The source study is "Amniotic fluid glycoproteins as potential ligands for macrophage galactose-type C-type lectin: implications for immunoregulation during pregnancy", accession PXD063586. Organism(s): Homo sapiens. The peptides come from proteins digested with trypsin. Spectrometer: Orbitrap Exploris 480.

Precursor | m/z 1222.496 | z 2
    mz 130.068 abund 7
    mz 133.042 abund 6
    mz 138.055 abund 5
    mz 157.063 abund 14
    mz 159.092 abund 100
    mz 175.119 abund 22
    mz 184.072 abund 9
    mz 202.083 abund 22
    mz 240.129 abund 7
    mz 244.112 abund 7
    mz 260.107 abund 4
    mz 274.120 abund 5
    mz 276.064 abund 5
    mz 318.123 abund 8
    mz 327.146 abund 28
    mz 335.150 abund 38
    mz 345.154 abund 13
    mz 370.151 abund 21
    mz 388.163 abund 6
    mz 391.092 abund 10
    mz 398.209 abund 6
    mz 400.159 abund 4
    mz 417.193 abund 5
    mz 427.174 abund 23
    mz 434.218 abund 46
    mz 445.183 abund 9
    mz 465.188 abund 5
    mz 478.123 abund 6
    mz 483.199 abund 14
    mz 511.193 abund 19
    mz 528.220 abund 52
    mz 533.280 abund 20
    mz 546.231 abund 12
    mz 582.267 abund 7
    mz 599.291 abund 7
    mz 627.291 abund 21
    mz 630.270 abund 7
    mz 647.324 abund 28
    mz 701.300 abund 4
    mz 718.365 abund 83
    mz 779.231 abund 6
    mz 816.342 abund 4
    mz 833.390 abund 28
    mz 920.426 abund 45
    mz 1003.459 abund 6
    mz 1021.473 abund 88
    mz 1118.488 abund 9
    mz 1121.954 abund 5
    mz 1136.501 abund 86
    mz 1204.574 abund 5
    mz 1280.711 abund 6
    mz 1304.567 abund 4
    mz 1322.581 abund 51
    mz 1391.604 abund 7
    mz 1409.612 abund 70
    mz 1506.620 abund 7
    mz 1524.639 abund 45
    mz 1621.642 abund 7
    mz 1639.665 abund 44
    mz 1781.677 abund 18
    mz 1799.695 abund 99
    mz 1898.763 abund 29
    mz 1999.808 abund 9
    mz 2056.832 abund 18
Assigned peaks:
175.119,y1 +R
335.150,y2 +C[Carbamidomethyl]
434.218,y3 +V
647.324,y5 +NV
718.365,y6 +A
833.390,y7 +D
920.426,y8 +S
1021.473,y9 +T
1136.501,y10 +D
1322.581,y11 +W
1409.612,y12 +S
1524.639,y13 +D
1639.665,y14 +D
1799.695,y15 +C[Carbamidomethyl]
1898.763,y16 +V
1999.808,y17 +T
2056.832,y18 +G
1121.954,y19++ +W
202.083,b2 +[Carbamidomethyl]-GS
388.163,b3 +W
445.183,b4 +G
546.231,b5 +T
318.123,y2-NH3
417.193,y3-NH3
1003.459,y9-H2O
1118.488,y10-H2O
1304.567,y11-H2O
1391.604,y12-H2O
1506.620,y13-H2O
1621.642,y14-H2O
1781.677,y15-H2O
184.072,b2-H2O
370.151,b3-H2O
427.174,b4-H2O
528.220,b5-H2O
627.291,b6-H2O
260.107,internal-VC[Carbamidomethyl]
274.120,internal-SW
276.064,internal-C[Carbamidomethyl]D
327.146,internal-WGT-H2O
345.154,internal-WGT
391.092,internal-C[Carbamidomethyl]DD
478.123,internal-C[Carbamidomethyl]DDS
133.042,C(cam) immonium
159.092,W immonium
Suggested sequence: [Carbamidomethyl]-GSWGTVC[Carbamidomethyl]DDSWDTSDANVVC[Carbamidomethyl]R
Assignment confidence: toss-up